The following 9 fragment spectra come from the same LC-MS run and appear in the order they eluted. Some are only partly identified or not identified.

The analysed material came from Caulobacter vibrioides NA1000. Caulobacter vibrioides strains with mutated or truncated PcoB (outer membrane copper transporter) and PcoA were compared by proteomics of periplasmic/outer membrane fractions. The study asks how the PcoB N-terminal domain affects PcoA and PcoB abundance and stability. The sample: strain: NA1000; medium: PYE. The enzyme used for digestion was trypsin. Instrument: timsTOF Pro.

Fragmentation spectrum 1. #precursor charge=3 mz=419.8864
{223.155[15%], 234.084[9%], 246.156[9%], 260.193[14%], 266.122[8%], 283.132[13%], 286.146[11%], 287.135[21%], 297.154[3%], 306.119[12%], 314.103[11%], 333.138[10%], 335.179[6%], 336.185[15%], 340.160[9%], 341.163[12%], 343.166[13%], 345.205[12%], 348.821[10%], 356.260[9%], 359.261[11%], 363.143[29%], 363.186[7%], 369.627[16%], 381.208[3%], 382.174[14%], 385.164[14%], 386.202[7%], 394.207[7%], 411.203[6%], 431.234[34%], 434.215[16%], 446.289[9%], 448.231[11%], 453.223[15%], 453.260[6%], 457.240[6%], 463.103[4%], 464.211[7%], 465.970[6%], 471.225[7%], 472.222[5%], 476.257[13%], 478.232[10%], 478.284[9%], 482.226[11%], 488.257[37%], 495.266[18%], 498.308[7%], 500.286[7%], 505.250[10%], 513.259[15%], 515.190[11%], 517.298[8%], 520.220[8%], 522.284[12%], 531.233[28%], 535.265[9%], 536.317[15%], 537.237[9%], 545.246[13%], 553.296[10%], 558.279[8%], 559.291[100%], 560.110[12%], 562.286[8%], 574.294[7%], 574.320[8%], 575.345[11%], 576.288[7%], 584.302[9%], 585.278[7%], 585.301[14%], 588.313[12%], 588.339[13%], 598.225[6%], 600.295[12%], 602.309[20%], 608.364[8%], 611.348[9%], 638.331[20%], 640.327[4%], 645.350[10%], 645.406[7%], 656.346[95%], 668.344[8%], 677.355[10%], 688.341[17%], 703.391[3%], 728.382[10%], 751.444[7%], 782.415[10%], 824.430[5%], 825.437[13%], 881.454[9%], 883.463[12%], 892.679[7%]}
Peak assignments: {"y2": 246.16, "y5": 431.23, "y6": 488.26, "y7": 559.29, "y8": 656.35, "y10": 824.43, "y11": 881.45, "b5": 434.22, "b7": 602.31, "b12²⁺": 471.23, "b6-H2O": 513.26, "b7-H2O": 584.30, "APAG internal": 297.15, "PAGGG internal": 340.16, "PAPAG internal": 394.21}
Proposed peptide: VT[Dehydrated]GHGPAPAGGGAAR
Probability correct: 0.85
PTMs: dehydration on T2
Error: -0.0 ppm
Explained intensity: 30%
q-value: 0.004
Source protein: Cold shock protein (cspC, D9HP82)
Protein positions: 68-82
Taxon: Caulobacter vibrioides

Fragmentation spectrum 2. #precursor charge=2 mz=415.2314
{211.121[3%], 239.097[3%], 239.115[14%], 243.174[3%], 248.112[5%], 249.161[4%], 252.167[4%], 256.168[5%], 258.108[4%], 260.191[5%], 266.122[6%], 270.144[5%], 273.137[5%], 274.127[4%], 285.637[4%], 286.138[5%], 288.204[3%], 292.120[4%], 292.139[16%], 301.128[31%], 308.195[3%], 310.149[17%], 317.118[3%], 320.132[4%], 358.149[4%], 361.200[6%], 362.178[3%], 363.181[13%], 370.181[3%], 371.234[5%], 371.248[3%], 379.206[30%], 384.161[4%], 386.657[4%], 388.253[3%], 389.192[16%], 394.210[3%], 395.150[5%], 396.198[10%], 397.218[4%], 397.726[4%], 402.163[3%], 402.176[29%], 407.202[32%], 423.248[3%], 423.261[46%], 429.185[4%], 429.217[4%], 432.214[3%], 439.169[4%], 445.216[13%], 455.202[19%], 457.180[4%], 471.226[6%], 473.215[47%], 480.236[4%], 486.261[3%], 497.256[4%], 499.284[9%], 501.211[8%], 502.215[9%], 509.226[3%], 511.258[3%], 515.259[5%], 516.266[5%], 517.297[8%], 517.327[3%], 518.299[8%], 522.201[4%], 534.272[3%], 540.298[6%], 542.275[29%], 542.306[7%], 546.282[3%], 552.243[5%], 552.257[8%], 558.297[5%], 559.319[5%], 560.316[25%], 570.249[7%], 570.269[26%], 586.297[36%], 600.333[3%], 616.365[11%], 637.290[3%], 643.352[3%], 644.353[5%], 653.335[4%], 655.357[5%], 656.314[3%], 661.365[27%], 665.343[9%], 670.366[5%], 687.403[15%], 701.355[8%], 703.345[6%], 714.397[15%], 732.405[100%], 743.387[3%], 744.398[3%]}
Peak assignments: {"y3": 423.26, "y4": 560.32, "y5": 661.37, "y6": 732.41, "b3": 270.14, "b4": 407.20, "b5": 570.27, "b5²⁺": 285.64, "y2-NH3": 243.17, "y4-H2O": 542.31, "y5-H2O": 643.35, "y6-H2O": 714.40, "b4-H2O": 389.19, "b5-H2O": 552.26, "b6-H2O": 665.34, "a4": 379.21, "a5": 542.28, "ATH-H2O internal": 292.14, "ATH internal": 310.15, "THY internal": 402.18, "ATHY internal": 473.22, "THYL internal": 515.26}
Proposed peptide: PATHYLK
Probability correct: 0.95
PTMs: none
Error: -1.4 ppm
Explained intensity: 52%
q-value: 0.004
Source protein: Large ribosomal subunit protein uL11 (rplK, B8H0P4)
Protein positions: 75-81
Taxon: Caulobacter vibrioides
Cleavage: one end was not made by the enzyme

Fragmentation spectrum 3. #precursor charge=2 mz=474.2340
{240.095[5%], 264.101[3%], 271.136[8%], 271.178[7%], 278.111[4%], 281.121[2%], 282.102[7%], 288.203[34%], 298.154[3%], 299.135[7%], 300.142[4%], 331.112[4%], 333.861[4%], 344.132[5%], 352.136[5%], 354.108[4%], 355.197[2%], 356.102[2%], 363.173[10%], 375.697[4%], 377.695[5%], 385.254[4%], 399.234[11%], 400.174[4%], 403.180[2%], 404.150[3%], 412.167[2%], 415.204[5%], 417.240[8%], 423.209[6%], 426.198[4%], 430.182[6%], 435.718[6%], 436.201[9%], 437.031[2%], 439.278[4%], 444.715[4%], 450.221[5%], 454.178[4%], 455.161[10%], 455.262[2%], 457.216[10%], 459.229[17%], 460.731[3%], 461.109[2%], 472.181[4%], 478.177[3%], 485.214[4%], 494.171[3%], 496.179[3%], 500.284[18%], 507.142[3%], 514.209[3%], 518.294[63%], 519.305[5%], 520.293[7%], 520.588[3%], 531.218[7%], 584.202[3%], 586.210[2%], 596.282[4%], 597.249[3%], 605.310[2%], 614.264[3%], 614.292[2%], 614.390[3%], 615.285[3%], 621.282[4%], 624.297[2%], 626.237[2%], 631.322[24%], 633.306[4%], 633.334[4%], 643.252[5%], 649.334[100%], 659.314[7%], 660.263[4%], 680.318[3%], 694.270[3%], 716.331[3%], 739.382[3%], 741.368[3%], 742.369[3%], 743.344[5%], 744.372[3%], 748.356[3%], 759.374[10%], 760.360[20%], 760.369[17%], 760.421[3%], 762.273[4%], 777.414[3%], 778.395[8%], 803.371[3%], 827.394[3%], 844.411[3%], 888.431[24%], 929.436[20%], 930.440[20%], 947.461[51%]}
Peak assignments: {"y2": 288.20, "y3": 417.24, "y4": 518.29, "y5": 649.33, "b3": 299.14, "b4": 430.18, "b5": 531.22, "b6": 660.26, "y2-NH3": 271.18, "y3-H2O": 399.23, "y4-H2O": 500.28, "y5-H2O": 631.32, "y6-H2O": 759.37, "y6-NH3": 760.37, "b3-H2O": 281.12, "b4-H2O": 412.17, "b6-NH3": 643.25, "a3": 271.14, "prec": 947.46}
Proposed peptide: ST[Dehydrated]QMTELR
Probability correct: 0.50
Close rivals: S[Dehydrated]TQMTELR (0.40)
Same sequence; the site is what is uncertain.
Source protein: PspA/IM30 family regulatory protein (CCNA_02447, A0A0H3CC43)
Protein positions: 107-114
Taxon: Caulobacter vibrioides

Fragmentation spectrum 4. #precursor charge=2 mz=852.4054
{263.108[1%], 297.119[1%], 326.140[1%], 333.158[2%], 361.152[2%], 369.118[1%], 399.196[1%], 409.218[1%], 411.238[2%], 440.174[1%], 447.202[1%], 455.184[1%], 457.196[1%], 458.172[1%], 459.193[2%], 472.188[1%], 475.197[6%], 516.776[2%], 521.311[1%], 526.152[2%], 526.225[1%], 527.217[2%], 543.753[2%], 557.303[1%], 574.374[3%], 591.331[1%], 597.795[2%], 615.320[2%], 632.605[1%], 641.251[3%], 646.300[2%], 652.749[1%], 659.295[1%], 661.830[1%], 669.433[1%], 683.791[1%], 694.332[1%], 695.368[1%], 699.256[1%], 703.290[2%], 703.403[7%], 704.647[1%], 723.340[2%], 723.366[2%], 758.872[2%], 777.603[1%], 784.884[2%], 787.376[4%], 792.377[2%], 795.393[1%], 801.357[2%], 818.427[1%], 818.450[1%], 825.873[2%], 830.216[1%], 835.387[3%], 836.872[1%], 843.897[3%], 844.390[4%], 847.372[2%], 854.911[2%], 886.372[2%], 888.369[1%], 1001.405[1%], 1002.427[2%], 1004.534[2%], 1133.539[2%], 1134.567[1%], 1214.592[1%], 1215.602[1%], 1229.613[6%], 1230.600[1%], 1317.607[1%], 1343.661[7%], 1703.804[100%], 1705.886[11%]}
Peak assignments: {"y5": 574.37, "y6": 703.40, "y7": 818.43, "y11": 1229.61, "y11²⁺": 615.32, "y12": 1343.66, "b4": 361.15, "b5": 475.20, "b9": 886.37, "b10": 1001.41, "b5-NH3": 458.17, "a4": 333.16, "a5": 447.20, "prec-NH3²⁺": 843.90, "prec": 1703.80}
Proposed peptide: MGATNPENADEGTIRK
Probability correct: 0.75

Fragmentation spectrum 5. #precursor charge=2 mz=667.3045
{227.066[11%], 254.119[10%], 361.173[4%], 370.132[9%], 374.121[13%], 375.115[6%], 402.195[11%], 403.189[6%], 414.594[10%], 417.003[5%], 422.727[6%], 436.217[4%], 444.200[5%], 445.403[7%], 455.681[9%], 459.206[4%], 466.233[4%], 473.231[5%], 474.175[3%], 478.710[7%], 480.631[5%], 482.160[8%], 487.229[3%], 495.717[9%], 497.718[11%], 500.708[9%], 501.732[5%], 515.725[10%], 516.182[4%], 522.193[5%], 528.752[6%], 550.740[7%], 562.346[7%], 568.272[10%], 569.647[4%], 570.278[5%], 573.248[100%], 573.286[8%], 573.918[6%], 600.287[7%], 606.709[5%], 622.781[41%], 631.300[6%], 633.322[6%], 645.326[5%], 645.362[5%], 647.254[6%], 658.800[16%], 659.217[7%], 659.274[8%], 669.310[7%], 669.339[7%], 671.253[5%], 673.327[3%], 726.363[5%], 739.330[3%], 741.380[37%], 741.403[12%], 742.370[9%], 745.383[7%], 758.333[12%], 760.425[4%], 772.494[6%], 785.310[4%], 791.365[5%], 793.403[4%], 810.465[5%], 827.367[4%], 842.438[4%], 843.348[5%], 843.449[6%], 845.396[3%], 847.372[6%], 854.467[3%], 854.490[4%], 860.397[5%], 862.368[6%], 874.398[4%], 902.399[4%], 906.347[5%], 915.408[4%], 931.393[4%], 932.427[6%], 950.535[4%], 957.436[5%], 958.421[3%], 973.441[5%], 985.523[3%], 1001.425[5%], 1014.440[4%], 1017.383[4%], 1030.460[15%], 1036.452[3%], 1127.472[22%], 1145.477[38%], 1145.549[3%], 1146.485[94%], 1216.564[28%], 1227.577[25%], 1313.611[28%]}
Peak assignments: {"y4": 361.17, "y10": 932.43, "y12": 1145.55, "b4": 402.20, "b6": 659.27, "b7": 758.33, "b9": 902.40, "b10": 973.44, "b10²⁺": 487.23, "b11": 1030.46, "b11²⁺": 515.73, "b12": 1145.48, "b12²⁺": 573.25, "b13²⁺": 622.78, "b8-H2O": 827.37, "b10-NH3²⁺": 478.71, "b12-H2O": 1127.47, "prec-NH3²⁺": 658.80}
Proposed peptide: GMGRPC[Carbamidomethyl]VSGAGDVA
Probability correct: 0.99
PTMs: carbamidomethylation on C6
Error: +2.2 ppm
Explained intensity: 32%
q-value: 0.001
Source protein: Pyruvate, phosphate dikinase (CCNA_01538, A0A0H3C7L8)
Protein positions: 482-495
Taxon: Caulobacter vibrioides
Cleavage: one end was not made by the enzyme

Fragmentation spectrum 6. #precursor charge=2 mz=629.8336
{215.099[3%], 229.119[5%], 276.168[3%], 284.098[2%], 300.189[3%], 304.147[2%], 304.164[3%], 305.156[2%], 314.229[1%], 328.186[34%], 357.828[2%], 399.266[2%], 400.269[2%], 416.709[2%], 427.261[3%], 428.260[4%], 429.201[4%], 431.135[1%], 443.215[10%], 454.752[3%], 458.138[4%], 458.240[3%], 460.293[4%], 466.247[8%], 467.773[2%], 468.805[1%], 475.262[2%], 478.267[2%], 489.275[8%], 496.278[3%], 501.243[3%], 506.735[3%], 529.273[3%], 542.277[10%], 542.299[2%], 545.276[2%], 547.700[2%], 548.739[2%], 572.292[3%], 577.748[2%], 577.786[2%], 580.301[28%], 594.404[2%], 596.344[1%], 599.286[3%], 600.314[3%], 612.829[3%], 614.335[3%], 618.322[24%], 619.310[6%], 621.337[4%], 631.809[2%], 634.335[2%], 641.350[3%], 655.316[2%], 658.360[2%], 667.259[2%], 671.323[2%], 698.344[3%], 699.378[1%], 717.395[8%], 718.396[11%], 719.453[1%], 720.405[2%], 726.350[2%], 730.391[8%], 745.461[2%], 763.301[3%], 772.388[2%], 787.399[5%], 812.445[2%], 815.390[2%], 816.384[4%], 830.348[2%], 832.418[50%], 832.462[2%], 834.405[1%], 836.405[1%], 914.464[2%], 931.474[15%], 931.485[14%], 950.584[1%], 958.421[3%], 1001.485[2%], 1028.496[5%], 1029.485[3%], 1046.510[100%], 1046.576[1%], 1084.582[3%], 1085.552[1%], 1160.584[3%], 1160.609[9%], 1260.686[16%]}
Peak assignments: {"y2": 304.16, "y3": 489.28, "y4": 618.32, "y5": 717.40, "y6": 832.42, "y6²⁺": 416.71, "y7": 931.49, "y7²⁺": 466.25, "y8": 1046.51, "y9²⁺": 580.30, "b3": 328.19, "b4": 427.26, "b5": 542.28, "b6": 641.35, "b8²⁺": 478.27, "y4-H2O": 600.31, "y5-H2O": 699.38, "y6-NH3": 815.39, "y7-NH3": 914.46, "y8-H2O": 1028.50, "y8-NH3": 1029.49, "a3": 300.19, "LD internal": 229.12, "DVDV internal": 429.20, "LDVD internal": 443.22}
Proposed peptide: VLDVDVEK[Carbamidomethyl]ER
Probability correct: 0.75

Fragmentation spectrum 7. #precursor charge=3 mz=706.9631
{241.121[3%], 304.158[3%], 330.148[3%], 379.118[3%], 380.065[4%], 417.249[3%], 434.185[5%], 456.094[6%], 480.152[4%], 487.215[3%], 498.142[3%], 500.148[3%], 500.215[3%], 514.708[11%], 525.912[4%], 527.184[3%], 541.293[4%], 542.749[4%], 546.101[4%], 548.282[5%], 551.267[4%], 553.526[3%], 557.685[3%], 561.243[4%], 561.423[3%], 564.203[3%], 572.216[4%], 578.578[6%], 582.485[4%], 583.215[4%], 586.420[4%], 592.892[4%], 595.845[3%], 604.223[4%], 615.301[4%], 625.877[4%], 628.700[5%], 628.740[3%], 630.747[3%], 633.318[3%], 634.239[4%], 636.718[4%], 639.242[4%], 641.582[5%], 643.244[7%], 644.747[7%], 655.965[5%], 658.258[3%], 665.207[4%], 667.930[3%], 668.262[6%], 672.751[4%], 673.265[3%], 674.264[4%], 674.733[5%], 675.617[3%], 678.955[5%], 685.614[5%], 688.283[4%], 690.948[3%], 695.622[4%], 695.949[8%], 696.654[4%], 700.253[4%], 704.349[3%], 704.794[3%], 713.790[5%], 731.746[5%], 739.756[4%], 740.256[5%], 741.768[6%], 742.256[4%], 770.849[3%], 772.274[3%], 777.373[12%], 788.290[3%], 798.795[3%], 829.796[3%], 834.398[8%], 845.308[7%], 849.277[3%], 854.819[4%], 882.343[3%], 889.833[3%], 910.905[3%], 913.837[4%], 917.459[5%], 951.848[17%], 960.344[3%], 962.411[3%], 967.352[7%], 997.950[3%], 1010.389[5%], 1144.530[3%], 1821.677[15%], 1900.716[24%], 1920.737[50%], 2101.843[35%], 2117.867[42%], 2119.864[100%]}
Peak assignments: none made
Proposed peptide: none found

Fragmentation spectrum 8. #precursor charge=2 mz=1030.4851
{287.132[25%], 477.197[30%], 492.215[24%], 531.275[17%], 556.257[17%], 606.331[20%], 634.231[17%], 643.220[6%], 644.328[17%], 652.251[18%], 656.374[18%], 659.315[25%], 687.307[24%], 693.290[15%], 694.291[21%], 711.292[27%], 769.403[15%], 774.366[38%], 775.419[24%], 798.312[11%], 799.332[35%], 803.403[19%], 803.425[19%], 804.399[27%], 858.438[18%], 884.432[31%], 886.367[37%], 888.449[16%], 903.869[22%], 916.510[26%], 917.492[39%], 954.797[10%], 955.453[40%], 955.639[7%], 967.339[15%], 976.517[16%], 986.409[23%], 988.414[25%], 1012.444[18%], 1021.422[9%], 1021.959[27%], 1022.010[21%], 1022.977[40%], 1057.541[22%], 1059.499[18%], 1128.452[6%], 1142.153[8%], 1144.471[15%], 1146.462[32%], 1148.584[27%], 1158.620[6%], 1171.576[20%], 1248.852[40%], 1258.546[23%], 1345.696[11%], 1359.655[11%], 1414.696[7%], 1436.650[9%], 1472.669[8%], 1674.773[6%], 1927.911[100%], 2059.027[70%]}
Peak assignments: {"y4": 477.20, "y6": 711.29, "y7": 798.31, "y9": 986.41, "y11": 1144.47, "y16": 1674.77, "b3": 287.13, "b8": 803.40, "b19": 1927.91, "y6-H2O": 693.29, "b7-NH3": 687.31, "b11-NH3": 1057.54, "prec-NH3²⁺": 1021.96}
Proposed peptide: NATVGFNVIGTTSSYAQDTN
Probability correct: 0.90
PTMs: none
Error: +3.0 ppm
Explained intensity: 25%
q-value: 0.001
Cleavage: one end was not made by the enzyme

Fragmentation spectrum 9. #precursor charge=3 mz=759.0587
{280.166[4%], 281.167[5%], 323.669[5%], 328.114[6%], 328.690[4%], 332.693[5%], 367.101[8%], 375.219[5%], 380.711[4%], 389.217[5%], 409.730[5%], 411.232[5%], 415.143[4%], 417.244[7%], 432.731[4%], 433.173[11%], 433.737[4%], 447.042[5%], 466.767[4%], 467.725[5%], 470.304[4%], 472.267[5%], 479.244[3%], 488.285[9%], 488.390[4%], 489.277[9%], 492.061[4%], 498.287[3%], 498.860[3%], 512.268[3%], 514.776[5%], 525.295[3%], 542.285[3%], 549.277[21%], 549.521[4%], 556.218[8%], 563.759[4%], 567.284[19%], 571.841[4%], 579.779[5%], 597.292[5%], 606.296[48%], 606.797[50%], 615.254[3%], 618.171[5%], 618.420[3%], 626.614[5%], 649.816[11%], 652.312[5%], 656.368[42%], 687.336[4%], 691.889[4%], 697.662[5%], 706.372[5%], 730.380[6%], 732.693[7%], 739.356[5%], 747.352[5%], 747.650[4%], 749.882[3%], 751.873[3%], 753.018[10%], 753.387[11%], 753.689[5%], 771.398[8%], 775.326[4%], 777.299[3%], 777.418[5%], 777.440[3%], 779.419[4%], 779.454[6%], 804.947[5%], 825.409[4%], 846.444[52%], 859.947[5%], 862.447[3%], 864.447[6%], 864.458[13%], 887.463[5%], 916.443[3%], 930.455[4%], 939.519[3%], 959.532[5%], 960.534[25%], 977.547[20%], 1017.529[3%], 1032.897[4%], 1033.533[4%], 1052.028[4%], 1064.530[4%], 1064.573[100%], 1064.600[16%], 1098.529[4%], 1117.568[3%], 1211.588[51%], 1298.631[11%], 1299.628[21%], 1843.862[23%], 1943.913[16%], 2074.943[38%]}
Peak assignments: {"y3": 417.24, "y4": 488.29, "y5²⁺": 280.17, "y6": 656.37, "y6²⁺": 328.69, "y7": 771.40, "y11": 1211.59, "y11²⁺": 606.30, "y12": 1298.63, "y12²⁺": 649.82, "y14²⁺": 749.88, "b6": 567.28, "b8": 777.42, "b8²⁺": 389.22, "b9": 864.46, "b9²⁺": 432.73, "b10": 977.55, "b10²⁺": 489.28, "b11": 1064.57, "y5-NH3": 542.29, "y8-H2O²⁺": 433.74, "y11-H2O²⁺": 597.29, "b6-H2O": 549.28, "b7-H2O²⁺": 323.67, "b9-H2O": 846.44, "b10-H2O": 959.53, "b14-H2O²⁺": 687.34, "prec-NH3³⁺": 753.39, "PDD internal": 328.11, "SPDD internal": 415.14, "y11²⁺ isotope": 606.80}
Proposed peptide: HVAATSPLSLSPDDLDPAAIER
Probability correct: 0.90
PTMs: none
Error: +2.2 ppm
Explained intensity: 56%
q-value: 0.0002
Source protein: Elongation factor Ts (tsf, B8GWS2)
Protein positions: 195-216
Taxon: Caulobacter vibrioides
Cleavage: one end was not made by the enzyme